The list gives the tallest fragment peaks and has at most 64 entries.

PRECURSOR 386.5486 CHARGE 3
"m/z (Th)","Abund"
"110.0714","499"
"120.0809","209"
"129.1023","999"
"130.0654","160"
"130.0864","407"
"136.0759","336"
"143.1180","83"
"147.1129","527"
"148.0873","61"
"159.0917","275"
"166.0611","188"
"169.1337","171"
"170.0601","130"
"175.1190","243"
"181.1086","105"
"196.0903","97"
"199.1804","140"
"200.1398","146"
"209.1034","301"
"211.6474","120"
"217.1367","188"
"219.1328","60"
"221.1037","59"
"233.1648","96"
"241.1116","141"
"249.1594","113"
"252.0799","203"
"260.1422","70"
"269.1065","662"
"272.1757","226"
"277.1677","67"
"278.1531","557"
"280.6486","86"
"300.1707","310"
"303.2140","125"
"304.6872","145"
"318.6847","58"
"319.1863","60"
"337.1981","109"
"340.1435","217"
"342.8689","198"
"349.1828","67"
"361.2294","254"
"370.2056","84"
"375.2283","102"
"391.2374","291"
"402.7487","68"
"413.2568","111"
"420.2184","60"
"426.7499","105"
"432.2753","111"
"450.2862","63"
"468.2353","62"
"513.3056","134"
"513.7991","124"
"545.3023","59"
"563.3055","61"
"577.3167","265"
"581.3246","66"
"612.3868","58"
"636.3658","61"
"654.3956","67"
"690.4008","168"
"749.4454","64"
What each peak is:
y1	147.1129
y2	278.1531
y3	391.2374
y4	577.3167
y5	690.4008
y8^2	513.7991
y8^3	342.8689
b2	269.1065
b3	340.1435
b4	468.2353
b5	581.3246
y1-H2O	129.1023
y1-NH3	130.0864
y2-H2O	260.1422
y4-NH3^2	280.6486
a2	241.1116
HAK internal	337.1981
IWL internal	413.2568
H immonium	110.0714
W immonium	159.0917
Proposed sequence: MHAKIWLMK
Chance of being right: 99%
Alternative assignments: -
Monoisotopic mass: 1156.6249 Da | Mass error: -0.8 ppm | Bond coverage: 8 of 8 | Measured neutral mass: 1156.624 Da | Residues the ladder does not order: none

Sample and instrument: Sample details: run type: standard. Precursors were fragmented using HCD. Source: synthetic peptides.